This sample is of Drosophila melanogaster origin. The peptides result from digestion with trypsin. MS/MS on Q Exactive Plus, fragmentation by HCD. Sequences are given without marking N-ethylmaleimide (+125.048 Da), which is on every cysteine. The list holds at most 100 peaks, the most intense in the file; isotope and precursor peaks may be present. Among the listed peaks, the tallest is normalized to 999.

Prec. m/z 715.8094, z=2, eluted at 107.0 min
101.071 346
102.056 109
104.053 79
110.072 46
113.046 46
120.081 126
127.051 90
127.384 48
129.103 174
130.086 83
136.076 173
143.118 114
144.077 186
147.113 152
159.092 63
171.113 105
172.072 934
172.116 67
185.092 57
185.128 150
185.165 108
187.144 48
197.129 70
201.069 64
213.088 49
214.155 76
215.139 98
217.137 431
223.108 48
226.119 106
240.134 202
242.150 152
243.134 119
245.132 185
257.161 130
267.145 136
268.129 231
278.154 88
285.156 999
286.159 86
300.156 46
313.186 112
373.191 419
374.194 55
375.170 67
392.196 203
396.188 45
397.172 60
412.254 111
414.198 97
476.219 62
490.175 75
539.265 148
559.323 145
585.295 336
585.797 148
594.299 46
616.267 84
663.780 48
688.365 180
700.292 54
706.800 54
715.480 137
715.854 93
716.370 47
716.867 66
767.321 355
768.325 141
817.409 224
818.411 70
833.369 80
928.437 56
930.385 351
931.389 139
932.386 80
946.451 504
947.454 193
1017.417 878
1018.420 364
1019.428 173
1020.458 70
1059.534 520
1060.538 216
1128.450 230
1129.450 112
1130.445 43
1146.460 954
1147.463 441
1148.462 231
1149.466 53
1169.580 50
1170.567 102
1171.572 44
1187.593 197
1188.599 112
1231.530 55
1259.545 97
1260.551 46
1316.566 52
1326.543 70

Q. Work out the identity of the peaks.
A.
| m/z | ion |
|---|---|
| 147.113 | y1 +K |
| 278.154 | y2 +M |
| 392.196 | y3 +N |
| 539.265 | y4 +F |
| 767.321 | y5 +C |
| 930.385 | y6 +Y |
| 1017.417 | y7 +S |
| 1146.460 | y8 +E |
| 1259.545 | y9 +L |
| 1316.566 | y10 +G |
| 172.072 | b2 +NG |
| 285.156 | b3 +L |
| 414.198 | b4 +E |
| 129.103 | y1-H2O |
| 130.086 | y1-NH3 |
| 375.170 | y3-NH3 |
| 1128.450 | y8-H2O |
| 267.145 | b3-H2O |
| 268.129 | b3-NH3 |
| 396.188 | b4-H2O |
| 397.172 | b4-NH3 |
| 144.077 | a2 |
| 257.161 | a3 |
| 706.800 | precursor-H2O++ |
| 143.118 | int(GL-CO) |
| 171.113 | int(GL) |
| 215.139 | int(LE-CO) |
| 243.134 | int(LE) |
| 300.156 | int(GLE) |
| 490.175 | int(CFN) |
| 102.056 | imm E |
| 104.053 | imm M |
| 120.081 | imm F |
| 136.076 | imm Y |
| 286.159 | b3 isotope |
| 768.325 | y5 isotope |
| 931.389 | y6 isotope |
| 932.386 | y6 2nd isotope |
| 1018.420 | y7 isotope |
| 1019.428 | y7 2nd isotope |
| 1129.450 | y8-H2O isotope |
| 1130.445 | y8-H2O 2nd isotope |
| 1147.463 | y8 isotope |
| 1148.462 | y8 2nd isotope |
| 1149.466 | y8 3rd isotope |
| 1260.551 | y9 isotope |

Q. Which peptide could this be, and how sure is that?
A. NGLESYCFNMK 99%

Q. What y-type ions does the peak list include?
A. y1, y2, y3, y4, y5, y6, y7, y8, y9 and y10.